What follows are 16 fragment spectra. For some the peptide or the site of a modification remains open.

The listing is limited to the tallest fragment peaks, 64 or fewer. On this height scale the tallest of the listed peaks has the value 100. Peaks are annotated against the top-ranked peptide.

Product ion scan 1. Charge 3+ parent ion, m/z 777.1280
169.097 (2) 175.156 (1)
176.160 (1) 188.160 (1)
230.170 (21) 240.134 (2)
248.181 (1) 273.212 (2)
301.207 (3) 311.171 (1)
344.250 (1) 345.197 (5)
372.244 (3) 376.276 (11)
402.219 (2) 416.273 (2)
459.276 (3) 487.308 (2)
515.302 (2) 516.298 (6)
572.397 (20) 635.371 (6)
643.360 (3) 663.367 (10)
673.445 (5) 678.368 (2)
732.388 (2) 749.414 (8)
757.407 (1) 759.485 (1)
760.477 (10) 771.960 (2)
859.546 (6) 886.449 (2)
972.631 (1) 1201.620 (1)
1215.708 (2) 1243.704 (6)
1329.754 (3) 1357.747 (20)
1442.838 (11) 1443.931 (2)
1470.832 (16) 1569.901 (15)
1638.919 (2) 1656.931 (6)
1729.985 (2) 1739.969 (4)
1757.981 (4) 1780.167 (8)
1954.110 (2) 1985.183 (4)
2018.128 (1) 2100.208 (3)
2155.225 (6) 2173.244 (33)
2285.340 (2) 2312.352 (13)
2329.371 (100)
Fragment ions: [(230.170, "tag ion"), (345.197, "b1"), (376.276, "y1"), (402.219, "b2"), (487.308, "a3"), (515.302, "b3"), (572.397, "y3"), (643.360, "b4"), (673.445, "y4"), (757.407, "b5"), (760.477, "y5"), (859.546, "y6"), (886.449, "b6"), (972.631, "y7"), (1215.708, "a7"), (1243.704, "b7"), (1329.754, "a8"), (1357.747, "b8"), (1442.838, "a9"), (1443.931, "y9"), (1470.832, "b9"), (1569.901, "b10"), (1638.919, "b11-H2O"), (1656.931, "b11"), (1729.985, "a12"), (1739.969, "b12-H2O"), (1757.981, "b12"), (1954.110, "b14"), (1985.183, "y14"), (2329.371, "prec")]
Best hit: (tmt)-DGLQNEK(tmt)NIVSTPVK(tmt) (confident)
Molecular formula: C94[13C]12H180N23[15N]3O31 | Monoisotopic mass: 2328.3621 Da | Species: Homo sapiens | Precursor neutral mass: 2328.362 Da

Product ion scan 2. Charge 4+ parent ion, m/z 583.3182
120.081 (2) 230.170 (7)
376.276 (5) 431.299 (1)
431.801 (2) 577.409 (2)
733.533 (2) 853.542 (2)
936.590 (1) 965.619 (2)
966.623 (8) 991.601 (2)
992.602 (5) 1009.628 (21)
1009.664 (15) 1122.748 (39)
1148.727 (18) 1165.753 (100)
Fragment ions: [(120.081, "imm(F)"), (230.170, "tag ion"), (376.276, "y1")]
Best hit: (tmt)-LGEGEGSMTK(tmt)EEFTK(tmt) (tentative)
Precursor neutral mass: 2329.244 Da

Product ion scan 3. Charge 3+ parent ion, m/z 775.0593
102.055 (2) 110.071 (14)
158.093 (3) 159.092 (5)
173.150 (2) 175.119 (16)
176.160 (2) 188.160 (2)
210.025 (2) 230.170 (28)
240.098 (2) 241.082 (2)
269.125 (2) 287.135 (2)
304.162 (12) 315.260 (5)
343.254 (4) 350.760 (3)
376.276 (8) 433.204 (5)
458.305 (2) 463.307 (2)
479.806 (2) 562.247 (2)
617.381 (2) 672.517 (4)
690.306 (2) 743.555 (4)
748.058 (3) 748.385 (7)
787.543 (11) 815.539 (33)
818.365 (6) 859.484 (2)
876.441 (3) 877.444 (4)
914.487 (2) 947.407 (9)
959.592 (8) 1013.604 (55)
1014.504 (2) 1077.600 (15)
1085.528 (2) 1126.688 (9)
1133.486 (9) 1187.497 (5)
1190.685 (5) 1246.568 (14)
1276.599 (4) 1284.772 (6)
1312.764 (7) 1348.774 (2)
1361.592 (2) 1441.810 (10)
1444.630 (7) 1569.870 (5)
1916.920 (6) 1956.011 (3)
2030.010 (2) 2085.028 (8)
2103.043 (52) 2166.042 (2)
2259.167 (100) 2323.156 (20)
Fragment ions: [(102.055, "imm(E)"), (158.093, "y1-NH3"), (159.092, "imm(W)"), (175.119, "y1"), (230.170, "tag ion"), (287.135, "y2-NH3"), (304.162, "y2"), (315.260, "a1"), (343.254, "b1"), (350.760, "b2^2+"), (433.204, "y3"), (562.247, "y4"), (672.517, "a2"), (690.306, "y5"), (787.543, "a3"), (815.539, "b3"), (818.365, "y6"), (947.407, "y7"), (1013.604, "b5-CH4SO"), (1077.600, "b5"), (1126.688, "b6-CH4SO"), (1133.486, "y8"), (1190.685, "b6"), (1246.568, "y9"), (1312.764, "b7-CH4SO"), (1361.592, "y10"), (1441.810, "b8-CH4SO"), (1444.630, "y11-CH4SO"), (1569.870, "b9-CH4SO"), (1916.920, "y13-CH4SO"), (1956.011, "b12-CH4SO"), (2323.156, "prec")]
Best hit: (tmt)-IK(tmt)DM(ox)DLWEQQEEER (confident)
Molecular formula: C94[13C]8H161N23[15N]2O34S | Monoisotopic mass: 2322.1568 Da | Species: Homo sapiens | Precursor neutral mass: 2322.156 Da

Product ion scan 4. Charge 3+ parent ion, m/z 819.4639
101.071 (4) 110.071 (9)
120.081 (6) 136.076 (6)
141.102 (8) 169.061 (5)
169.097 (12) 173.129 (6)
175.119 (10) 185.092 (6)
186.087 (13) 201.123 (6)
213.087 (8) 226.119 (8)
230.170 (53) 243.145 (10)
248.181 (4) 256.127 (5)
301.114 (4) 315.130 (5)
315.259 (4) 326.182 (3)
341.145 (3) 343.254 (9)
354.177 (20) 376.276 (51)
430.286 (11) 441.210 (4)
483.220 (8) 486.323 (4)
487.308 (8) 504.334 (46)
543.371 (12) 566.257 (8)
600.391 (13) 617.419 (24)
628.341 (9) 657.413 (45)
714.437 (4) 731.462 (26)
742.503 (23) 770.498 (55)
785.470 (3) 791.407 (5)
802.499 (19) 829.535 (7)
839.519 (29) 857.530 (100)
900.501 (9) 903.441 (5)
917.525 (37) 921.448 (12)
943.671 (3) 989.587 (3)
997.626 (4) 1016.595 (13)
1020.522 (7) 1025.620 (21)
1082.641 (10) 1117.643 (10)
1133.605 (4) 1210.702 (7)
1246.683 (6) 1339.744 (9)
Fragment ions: [(101.071, "imm(Q)"), (141.102, "internal PA-CO"), (169.097, "internal PA"), (173.129, "internal SL-CO"), (185.092, "internal SP"), (186.087, "internal GQ"), (201.123, "internal SL"), (226.119, "internal PAG"), (230.170, "tag ion"), (256.127, "internal SPA"), (301.114, "internal DAN"), (315.130, "internal GQE"), (315.259, "a1"), (343.254, "b1"), (354.177, "internal PAGQ"), (376.276, "y1"), (430.286, "b2"), (483.220, "internal PAGQE"), (486.323, "y2-H2O"), (487.308, "y2-NH3"), (504.334, "y2"), (543.371, "b3"), (600.391, "b4"), (617.419, "y3"), (657.413, "b5"), (714.437, "y4-NH3"), (731.462, "y4"), (742.503, "a6"), (770.498, "b6"), (785.470, "y5-NH3"), (802.499, "y5"), (829.535, "a7"), (839.519, "b7-H2O"), (857.530, "b7"), (917.525, "y6"), (997.626, "a9"), (1016.595, "y7"), (1025.620, "b9"), (1082.641, "b10"), (1117.643, "y8"), (1210.702, "b11"), (1246.683, "y9"), (1339.744, "b12")]
Best hit: (tmt)-LSLGGISPAGQETVDANLQK(tmt) (confident)
Molecular formula: C101[13C]8H184N26[15N]2O35 | Monoisotopic mass: 2455.3688 Da | Species: Homo sapiens | Precursor neutral mass: 2455.370 Da

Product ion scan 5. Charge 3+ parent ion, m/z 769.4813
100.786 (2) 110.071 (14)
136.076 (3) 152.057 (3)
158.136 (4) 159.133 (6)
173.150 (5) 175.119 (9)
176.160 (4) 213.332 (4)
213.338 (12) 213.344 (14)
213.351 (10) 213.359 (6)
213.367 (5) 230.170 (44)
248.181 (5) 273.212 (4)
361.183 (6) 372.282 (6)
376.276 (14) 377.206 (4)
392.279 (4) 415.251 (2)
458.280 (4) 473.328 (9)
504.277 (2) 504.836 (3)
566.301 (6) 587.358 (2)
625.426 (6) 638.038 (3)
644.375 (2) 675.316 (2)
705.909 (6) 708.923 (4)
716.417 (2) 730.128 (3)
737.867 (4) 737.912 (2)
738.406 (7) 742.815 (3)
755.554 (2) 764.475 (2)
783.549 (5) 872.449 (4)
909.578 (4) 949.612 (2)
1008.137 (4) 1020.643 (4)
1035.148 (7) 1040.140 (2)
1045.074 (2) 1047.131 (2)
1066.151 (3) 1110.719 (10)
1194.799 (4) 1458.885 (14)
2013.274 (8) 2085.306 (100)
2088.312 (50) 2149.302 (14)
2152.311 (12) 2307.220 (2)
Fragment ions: [(230.170, "tag ion"), (376.276, "y1"), (377.206, "b1"), (587.358, "b6^2+"), (783.549, "b3-CH4SO"), (949.612, "y4"), (1020.643, "y5")]
Best hit: (tmt)-M(ox)IK(tmt)PQTLASEK(tmt)K(tmt) (fairly confident)
Molecular formula: C92[13C]16H188N20[15N]4O27S | Monoisotopic mass: 2305.4215 Da | Species: Homo sapiens | Precursor neutral mass: 2305.422 Da

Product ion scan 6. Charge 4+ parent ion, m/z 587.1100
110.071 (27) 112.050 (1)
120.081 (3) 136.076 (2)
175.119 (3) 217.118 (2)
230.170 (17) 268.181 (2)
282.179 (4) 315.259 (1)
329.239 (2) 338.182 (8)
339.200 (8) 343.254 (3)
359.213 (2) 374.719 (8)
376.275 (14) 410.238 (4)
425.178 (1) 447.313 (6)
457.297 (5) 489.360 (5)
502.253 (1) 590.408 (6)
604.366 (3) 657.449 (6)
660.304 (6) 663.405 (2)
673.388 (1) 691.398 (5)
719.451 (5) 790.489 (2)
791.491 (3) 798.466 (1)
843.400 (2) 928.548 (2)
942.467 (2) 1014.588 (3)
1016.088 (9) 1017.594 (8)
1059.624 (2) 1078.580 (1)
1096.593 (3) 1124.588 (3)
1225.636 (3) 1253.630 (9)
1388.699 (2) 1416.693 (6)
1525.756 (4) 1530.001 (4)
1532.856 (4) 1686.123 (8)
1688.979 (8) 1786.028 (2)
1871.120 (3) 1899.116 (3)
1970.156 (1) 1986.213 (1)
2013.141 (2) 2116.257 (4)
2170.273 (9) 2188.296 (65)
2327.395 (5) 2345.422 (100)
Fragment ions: [(230.170, "tag ion"), (359.213, "b1"), (376.275, "y1"), (447.313, "y2"), (657.449, "y4"), (660.304, "b4"), (1686.123, "y9"), (1688.979, "b9"), (1786.028, "b10"), (1871.120, "a11"), (1899.116, "b11"), (1970.156, "b12"), (2345.422, "prec")]
Best hit: (tmt)-EGEDLSK(tmt)K(tmt)NPIAK(tmt) (fairly confident)
Molecular formula: C93[13C]16H185N21[15N]4O30 | Monoisotopic mass: 2344.4137 Da | Species: Homo sapiens | Precursor neutral mass: 2344.411 Da

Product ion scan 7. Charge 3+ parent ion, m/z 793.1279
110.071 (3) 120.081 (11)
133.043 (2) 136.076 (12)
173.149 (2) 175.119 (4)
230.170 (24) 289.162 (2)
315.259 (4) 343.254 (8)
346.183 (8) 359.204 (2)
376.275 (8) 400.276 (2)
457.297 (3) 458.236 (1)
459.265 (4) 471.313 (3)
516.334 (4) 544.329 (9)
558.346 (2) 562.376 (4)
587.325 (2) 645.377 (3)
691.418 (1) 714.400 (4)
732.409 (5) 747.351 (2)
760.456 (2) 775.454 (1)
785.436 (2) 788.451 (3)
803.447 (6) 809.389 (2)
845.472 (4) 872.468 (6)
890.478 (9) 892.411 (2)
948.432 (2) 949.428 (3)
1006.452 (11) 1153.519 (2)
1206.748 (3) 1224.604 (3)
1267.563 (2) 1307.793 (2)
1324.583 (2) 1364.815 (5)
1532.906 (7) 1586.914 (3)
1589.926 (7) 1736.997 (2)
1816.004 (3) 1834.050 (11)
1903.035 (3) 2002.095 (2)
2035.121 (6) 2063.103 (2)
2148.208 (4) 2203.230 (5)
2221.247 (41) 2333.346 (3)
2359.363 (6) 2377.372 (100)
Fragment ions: [(120.081, "imm(F)"), (230.170, "tag ion"), (315.259, "a1"), (343.254, "b1"), (376.275, "y1"), (400.276, "b2"), (457.297, "b3"), (516.334, "a4"), (544.329, "b4"), (562.376, "y3"), (645.377, "internal GK(tmt)TE"), (691.418, "y4"), (760.456, "a6"), (788.451, "b6"), (845.472, "b7"), (1206.748, "y7"), (1307.793, "y8"), (1364.815, "y9"), (1532.906, "y11"), (1589.926, "y12"), (1736.997, "y13"), (1816.004, "b15"), (1834.050, "y14"), (1903.035, "b16"), (2002.095, "b17"), (2035.121, "y17"), (2377.372, "prec")]
Best hit: (tmt)-LGGSPFGPAGTGK(tmt)TESVK(tmt) (confident)
Molecular formula: C98[13C]12H180N23[15N]3O31 | Monoisotopic mass: 2376.3621 Da | Species: Homo sapiens | Precursor neutral mass: 2376.362 Da

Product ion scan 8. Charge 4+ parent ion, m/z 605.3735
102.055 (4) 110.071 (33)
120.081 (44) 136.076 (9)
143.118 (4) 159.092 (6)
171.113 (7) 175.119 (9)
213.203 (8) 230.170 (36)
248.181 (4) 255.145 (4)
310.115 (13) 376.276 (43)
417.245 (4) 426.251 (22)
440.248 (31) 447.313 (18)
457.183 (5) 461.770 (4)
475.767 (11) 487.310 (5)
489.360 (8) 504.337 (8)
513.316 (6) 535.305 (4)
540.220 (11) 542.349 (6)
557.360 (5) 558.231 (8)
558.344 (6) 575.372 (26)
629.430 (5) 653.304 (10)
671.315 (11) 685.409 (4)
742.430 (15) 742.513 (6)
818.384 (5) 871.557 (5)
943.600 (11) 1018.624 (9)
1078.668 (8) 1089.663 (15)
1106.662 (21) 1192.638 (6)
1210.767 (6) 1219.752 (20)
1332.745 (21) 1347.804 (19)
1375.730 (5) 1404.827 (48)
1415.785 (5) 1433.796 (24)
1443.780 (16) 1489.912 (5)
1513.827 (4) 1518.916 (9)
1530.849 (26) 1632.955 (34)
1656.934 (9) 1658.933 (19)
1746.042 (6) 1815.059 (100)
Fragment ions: [(102.055, "imm(E)"), (136.076, "imm(Y)"), (230.170, "tag ion"), (376.276, "y1"), (447.313, "y2"), (557.360, "y3-H2O"), (558.344, "y3-NH3"), (575.372, "y3"), (943.600, "b4"), (1078.668, "a5"), (1106.662, "b5"), (1219.752, "b6"), (1347.804, "b7"), (1404.827, "b8")]
Best hit: (tmt)-EIK(tmt)NYIQGINLVQAK(tmt) (confident)
Molecular formula: C102[13C]12H191N24[15N]3O29 | Monoisotopic mass: 2417.4615 Da | Species: Homo sapiens | Precursor neutral mass: 2417.465 Da

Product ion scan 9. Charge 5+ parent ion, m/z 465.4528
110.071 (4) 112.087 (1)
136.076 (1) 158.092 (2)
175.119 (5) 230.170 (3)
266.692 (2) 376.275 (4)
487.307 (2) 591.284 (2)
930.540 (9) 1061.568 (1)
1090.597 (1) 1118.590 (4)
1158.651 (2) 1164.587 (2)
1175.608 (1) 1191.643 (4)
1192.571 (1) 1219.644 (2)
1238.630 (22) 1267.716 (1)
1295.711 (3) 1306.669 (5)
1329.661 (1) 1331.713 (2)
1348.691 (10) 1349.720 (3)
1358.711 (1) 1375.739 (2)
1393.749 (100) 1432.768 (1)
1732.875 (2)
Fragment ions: [(110.071, "imm(H)"), (230.170, "tag ion"), (376.275, "y1"), (487.307, "y2-NH3"), (1158.651, "b6"), (1267.716, "a7"), (1295.711, "b7"), (1432.768, "b8"), (1732.875, "b12")]
Best hit: (tmt)-AK(tmt)NEQEHHAGGDSQK(tmt) (fairly confident)
Molecular formula: C89[13C]12H162N27[15N]3O32 | Monoisotopic mass: 2322.2285 Da | Species: Homo sapiens | Precursor neutral mass: 2322.228 Da

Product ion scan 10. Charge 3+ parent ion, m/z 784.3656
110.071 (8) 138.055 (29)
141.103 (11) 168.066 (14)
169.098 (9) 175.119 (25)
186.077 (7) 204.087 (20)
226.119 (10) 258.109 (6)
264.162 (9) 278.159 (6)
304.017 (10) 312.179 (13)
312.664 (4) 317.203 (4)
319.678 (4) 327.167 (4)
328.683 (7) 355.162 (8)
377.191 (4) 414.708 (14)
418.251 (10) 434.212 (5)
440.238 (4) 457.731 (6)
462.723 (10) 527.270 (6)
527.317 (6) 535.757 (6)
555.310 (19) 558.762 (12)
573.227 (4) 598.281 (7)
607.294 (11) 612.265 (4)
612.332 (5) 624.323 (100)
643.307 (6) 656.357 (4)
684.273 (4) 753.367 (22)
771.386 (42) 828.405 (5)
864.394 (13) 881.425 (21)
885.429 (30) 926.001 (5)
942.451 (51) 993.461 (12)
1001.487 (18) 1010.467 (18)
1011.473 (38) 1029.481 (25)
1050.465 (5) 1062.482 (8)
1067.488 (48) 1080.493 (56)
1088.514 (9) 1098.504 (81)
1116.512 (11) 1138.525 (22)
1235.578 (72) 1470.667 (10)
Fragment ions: [(110.071, "imm(H)"), (141.103, "internal PA-CO"), (169.098, "internal PA"), (175.119, "y1"), (226.119, "internal PAG"), (258.109, "internal EQ"), (278.159, "b3^2+"), (312.179, "y2"), (312.664, "y5^2+"), (317.203, "b1"), (319.678, "b4-H2O^2+"), (328.683, "b4^2+"), (355.162, "internal QEP"), (414.708, "b6^2+"), (418.251, "b2"), (434.212, "b7-H2O^2+"), (440.238, "y3"), (462.723, "b8-H2O^2+"), (527.270, "y4"), (527.317, "a3"), (555.310, "b3"), (558.762, "b10^2+"), (598.281, "b11-H2O^2+"), (612.265, "internal PAGEQE"), (624.323, "y5"), (656.357, "b4"), (753.367, "y6"), (771.386, "b5"), (828.405, "b6"), (864.394, "b16^2+"), (881.425, "y7"), (885.429, "b7"), (942.451, "b8"), (1001.487, "a9"), (1010.467, "y8"), (1011.473, "b9-H2O"), (1029.481, "b9"), (1050.465, "y9-NH3"), (1067.488, "y9"), (1088.514, "a10"), (1098.504, "b10-H2O"), (1116.512, "b10"), (1138.525, "y10"), (1235.578, "y11"), (1470.667, "b14")]
Best hit: (tmt)-STHTDGGGSSPAGEQEPSQHR (confident)
Molecular formula: C91[13C]4H148N31[15N]O38 | Monoisotopic mass: 2350.0737 Da | Species: Homo sapiens | Precursor neutral mass: 2350.075 Da

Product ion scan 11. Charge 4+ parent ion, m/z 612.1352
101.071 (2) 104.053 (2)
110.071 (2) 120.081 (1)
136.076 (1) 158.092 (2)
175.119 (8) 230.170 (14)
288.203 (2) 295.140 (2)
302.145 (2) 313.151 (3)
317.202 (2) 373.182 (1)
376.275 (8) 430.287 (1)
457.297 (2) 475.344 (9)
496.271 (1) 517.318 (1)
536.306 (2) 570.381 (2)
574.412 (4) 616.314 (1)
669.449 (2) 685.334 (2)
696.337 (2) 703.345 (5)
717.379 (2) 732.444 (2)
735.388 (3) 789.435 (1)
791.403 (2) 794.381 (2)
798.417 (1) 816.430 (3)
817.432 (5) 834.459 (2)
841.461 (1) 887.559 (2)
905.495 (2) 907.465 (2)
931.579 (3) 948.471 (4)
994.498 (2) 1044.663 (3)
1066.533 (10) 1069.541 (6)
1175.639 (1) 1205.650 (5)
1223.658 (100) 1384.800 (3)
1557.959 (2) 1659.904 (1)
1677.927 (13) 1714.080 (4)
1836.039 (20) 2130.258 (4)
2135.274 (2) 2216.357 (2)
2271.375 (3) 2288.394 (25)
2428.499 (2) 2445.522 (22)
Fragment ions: [(101.071, "imm(Q)"), (230.170, "tag ion"), (376.275, "y1"), (457.297, "b2"), (732.444, "y4"), (1714.080, "b9"), (2445.522, "prec")]
Best hit: (tmt)-INK(tmt)LNSIK(tmt)DVEQK(tmt) (fairly confident)
Molecular formula: C98[13C]16H197N23[15N]4O30 | Monoisotopic mass: 2444.5138 Da | Species: Homo sapiens | Precursor neutral mass: 2444.512 Da

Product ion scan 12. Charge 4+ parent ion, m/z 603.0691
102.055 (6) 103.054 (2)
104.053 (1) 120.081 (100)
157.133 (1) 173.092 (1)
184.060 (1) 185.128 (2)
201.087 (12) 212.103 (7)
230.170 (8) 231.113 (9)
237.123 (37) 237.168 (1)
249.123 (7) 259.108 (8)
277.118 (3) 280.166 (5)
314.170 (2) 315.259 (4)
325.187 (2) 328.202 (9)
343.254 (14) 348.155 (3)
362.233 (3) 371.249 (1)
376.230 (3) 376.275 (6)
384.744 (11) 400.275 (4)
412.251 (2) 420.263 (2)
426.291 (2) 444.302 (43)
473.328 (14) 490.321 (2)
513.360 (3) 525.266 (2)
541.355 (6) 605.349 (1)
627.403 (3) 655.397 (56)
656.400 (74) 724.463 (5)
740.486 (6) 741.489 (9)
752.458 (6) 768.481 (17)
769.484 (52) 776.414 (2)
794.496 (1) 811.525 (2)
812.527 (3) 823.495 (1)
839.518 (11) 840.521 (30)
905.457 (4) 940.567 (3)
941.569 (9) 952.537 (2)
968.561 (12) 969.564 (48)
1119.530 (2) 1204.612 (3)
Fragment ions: [(102.055, "imm(E)"), (104.053, "imm(M)"), (120.081, "imm(F)"), (230.170, "tag ion"), (237.168, "y2^2+"), (376.275, "y1"), (473.328, "y2"), (490.321, "b2"), (605.349, "b3"), (776.414, "b5"), (905.457, "b6"), (1119.530, "b8-H2O")]
Best hit: (tmt)-FLDGNEMTLADC(cam)NLLPK(tmt) (fairly confident)
Molecular formula: C100[13C]8H175N23[15N]2O32S2 | Monoisotopic mass: 2408.2485 Da | Species: Homo sapiens | Precursor neutral mass: 2408.247 Da

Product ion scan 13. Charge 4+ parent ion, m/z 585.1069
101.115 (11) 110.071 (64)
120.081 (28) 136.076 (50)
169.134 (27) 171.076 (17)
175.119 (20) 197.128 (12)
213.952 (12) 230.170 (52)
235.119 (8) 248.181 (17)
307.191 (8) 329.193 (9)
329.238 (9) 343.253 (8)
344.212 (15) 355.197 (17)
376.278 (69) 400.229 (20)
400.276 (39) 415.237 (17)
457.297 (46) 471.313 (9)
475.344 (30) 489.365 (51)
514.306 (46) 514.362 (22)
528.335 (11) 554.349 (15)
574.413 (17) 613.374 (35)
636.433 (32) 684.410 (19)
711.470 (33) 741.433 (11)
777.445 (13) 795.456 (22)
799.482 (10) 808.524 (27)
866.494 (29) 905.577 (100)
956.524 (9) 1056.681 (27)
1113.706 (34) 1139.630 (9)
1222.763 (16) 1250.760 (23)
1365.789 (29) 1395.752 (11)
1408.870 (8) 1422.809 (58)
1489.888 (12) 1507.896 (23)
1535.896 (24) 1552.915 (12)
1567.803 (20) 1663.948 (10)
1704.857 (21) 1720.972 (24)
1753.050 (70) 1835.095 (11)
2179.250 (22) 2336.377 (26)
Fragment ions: [(110.071, "imm(H)"), (230.170, "tag ion"), (344.212, "b1"), (355.197, "internal PVTG"), (376.278, "y1"), (457.297, "b2"), (475.344, "y2"), (554.349, "b3"), (574.413, "y3"), (711.470, "y4"), (777.445, "b6-H2O"), (795.456, "b6"), (808.524, "y5"), (866.494, "b7"), (905.577, "y6")]
Best hit: (tmt)-NLPPSGAVPVTGIPPHVVK(tmt) (confident)
Molecular formula: C103[13C]8H183N25[15N]2O27 | Monoisotopic mass: 2336.3986 Da | Species: Homo sapiens | Precursor neutral mass: 2336.398 Da

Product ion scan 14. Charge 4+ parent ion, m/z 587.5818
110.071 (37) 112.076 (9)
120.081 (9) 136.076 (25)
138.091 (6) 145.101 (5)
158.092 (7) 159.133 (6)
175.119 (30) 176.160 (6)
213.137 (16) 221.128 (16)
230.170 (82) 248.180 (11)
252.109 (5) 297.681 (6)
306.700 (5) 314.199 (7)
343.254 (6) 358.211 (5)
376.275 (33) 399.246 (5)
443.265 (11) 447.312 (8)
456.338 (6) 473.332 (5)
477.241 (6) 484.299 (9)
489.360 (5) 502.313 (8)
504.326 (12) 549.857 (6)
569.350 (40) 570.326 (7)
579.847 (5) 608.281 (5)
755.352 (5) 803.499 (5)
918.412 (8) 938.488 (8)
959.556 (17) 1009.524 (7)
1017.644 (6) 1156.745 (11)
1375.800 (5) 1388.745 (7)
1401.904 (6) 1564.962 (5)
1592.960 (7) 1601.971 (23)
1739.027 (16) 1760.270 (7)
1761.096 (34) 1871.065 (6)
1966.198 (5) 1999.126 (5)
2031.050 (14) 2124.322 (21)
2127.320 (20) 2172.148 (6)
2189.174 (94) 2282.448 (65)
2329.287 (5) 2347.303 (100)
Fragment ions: [(120.081, "imm(F)"), (136.076, "imm(Y)"), (158.092, "y1-NH3"), (175.119, "y1"), (230.170, "tag ion"), (477.241, "y5"), (608.281, "y6"), (755.352, "y7"), (918.412, "y8"), (959.556, "b4"), (1388.745, "y10"), (1564.962, "a7"), (1592.960, "b7"), (1871.065, "b9"), (1999.126, "b11"), (2347.303, "prec")]
Best hit: (tmt)-EK(tmt)QDK(tmt)IYFMAGSSR (fairly confident)
Molecular formula: C96[13C]12H174N23[15N]3O29S | Monoisotopic mass: 2346.2974 Da | Species: Homo sapiens | Precursor neutral mass: 2346.298 Da

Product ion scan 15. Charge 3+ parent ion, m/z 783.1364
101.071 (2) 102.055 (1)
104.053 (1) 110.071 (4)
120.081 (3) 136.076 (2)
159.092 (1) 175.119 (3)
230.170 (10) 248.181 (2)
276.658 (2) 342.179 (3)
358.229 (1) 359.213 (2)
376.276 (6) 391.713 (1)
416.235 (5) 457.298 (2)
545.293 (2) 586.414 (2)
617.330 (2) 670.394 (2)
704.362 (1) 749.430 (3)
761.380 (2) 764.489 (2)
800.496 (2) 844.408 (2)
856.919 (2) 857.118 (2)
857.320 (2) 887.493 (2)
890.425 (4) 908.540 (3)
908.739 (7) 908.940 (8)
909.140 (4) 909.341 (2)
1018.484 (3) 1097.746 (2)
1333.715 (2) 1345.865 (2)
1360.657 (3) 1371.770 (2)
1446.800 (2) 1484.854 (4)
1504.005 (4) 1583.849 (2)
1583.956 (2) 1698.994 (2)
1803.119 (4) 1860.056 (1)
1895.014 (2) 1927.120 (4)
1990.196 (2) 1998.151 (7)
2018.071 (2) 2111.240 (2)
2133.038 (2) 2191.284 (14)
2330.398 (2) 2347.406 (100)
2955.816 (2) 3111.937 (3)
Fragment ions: [(101.071, "imm(Q)"), (102.055, "imm(E)"), (120.081, "imm(F)"), (159.092, "imm(W)"), (230.170, "tag ion"), (359.213, "b1"), (376.276, "y1"), (545.293, "b2"), (764.489, "y4"), (844.408, "b5"), (1371.770, "b8"), (1484.854, "b9"), (1504.005, "y9"), (1803.119, "y12"), (2347.406, "prec")]
Best hit: (tmt)-EWPSDK(tmt)GILVFQLK(tmt) (fairly confident)
Molecular formula: C103[13C]12H182N21[15N]3O27 | Monoisotopic mass: 2346.3920 Da | Species: Homo sapiens | Precursor neutral mass: 2346.387 Da

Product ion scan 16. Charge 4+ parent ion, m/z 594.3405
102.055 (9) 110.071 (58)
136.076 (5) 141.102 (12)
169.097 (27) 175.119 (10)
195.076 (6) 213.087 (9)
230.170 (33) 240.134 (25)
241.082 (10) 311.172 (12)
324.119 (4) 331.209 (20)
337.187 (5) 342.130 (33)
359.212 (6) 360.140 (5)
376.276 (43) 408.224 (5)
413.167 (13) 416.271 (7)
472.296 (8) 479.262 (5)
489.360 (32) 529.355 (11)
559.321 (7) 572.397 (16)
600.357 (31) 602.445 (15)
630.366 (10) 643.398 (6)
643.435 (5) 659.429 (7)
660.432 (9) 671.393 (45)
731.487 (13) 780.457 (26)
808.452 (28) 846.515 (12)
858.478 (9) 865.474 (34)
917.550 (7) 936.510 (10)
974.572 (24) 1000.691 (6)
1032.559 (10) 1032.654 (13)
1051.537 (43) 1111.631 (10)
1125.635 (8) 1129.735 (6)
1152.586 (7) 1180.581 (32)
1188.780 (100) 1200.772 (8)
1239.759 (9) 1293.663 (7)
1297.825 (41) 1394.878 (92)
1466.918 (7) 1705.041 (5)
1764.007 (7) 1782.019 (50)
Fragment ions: [(102.055, "a1"), (230.170, "tag ion"), (240.134, "internal APA"), (241.082, "b2-H2O"), (311.172, "internal APAA"), (337.187, "internal PAAP"), (342.130, "b3-H2O"), (360.140, "b3"), (376.276, "y1"), (408.224, "internal PAAPA"), (413.167, "b4-H2O"), (479.262, "internal PAAPAA"), (572.397, "y3"), (643.435, "y4"), (1000.691, "y5"), (1129.735, "y6"), (1200.772, "y7"), (1297.825, "y8"), (1394.878, "y9"), (1705.041, "y13")]
Best hit: (ac)-SETAPAAPAAAPPAEK(tmt)APVK(tmt) (confident)
Molecular formula: C101[13C]8H178N24[15N]2O32 | Monoisotopic mass: 2373.3310 Da | Species: Homo sapiens | Precursor neutral mass: 2373.333 Da

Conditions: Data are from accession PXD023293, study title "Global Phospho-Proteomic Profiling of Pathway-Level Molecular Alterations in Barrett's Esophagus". Species: Homo sapiens. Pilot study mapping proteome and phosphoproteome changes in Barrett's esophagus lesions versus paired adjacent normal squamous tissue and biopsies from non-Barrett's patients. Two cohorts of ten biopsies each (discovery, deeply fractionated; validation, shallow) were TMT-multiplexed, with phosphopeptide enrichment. Enzyme: trypsin. The instrument used was Q Exactive HF-X. Charge deconvolution was applied to those fragments whose charge was readable.